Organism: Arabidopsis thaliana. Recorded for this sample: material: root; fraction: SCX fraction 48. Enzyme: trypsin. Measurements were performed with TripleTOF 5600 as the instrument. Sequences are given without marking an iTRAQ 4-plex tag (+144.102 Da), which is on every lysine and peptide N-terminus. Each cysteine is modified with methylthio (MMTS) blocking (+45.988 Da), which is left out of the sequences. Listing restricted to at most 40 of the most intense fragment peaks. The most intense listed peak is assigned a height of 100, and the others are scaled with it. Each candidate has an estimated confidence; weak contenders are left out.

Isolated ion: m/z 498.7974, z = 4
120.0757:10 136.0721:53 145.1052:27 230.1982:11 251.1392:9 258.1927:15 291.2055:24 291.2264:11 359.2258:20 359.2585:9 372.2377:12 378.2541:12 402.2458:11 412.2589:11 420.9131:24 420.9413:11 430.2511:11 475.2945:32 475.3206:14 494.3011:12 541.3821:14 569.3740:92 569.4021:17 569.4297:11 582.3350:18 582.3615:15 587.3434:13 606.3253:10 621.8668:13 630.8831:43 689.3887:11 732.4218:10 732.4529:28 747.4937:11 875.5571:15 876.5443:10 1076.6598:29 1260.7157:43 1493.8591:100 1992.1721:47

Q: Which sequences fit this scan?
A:
- LTPIYPSSLEKPSK - 99%

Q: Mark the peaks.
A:
378.2541 y2
475.2945 y3
747.4937 y4
876.5443 y5
1076.6598 y7
1260.7157 y9
630.8831 y9++
420.9131 y9+++
258.1927 b1
569.3740 b4
732.4529 b5
621.8668 y9-H2O++
230.1982 a1
541.3821 a4
494.3011 p-H2O++++
1992.1721 p
402.2458 int(EK)

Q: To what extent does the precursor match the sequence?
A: Since the calculated m/z is 498.7990, the error works out to -3.2 ppm.

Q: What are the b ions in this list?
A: b1, b4 and b5.